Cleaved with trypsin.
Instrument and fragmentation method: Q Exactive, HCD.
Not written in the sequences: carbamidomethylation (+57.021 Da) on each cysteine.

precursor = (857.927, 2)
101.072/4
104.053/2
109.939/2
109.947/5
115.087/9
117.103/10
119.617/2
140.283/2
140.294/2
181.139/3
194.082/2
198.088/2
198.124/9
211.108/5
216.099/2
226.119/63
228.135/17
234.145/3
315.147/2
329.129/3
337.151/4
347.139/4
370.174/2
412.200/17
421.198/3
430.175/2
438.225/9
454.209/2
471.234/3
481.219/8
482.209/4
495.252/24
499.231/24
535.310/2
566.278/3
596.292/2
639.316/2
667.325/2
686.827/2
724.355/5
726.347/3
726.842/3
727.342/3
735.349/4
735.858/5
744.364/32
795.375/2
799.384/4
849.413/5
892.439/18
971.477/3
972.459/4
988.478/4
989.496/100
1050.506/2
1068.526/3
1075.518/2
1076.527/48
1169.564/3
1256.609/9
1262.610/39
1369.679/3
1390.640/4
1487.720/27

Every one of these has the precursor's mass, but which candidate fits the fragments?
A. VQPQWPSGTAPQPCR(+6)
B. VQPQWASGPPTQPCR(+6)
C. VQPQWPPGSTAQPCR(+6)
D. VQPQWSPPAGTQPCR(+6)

Answer D: VQPQWSPPAGTQPCR(+6). The matched b and y ions number 11 for A, 11 for B, 10 for C and 17 for D.

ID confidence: near certain
Fragment annotation: 101.072 (imm(Q)) | 181.139 (y1) | 198.124 (int. QP-CO) | 211.108 (b2-NH3) | 226.119 (int. QP) | 228.135 (b2) | 315.147 (int. QW) | 412.200 (int. PQW) | 421.198 (y3-NH3) | 438.225 (y3) | 495.252 (y9^2) | 499.231 (int. PQWS) | 566.278 (y4) | 639.316 (b5) | 667.325 (y5) | 686.827 (y12-H2O^2) | 724.355 (y6) | 726.347 (b6) | 735.349 (y13-H2O^2) | 735.858 (y13-NH3^2) | 744.364 (y13^2) | 795.375 (y7) | 799.384 (y14-H2O^2) | 849.413 (precursor-NH3^2) | 892.439 (y8) | 971.477 (y9-H2O) | 972.459 (y9-NH3) | 989.496 (y9) | 1076.527 (y10) | 1262.610 (y11) | 1390.640 (y12) | 1487.720 (y13)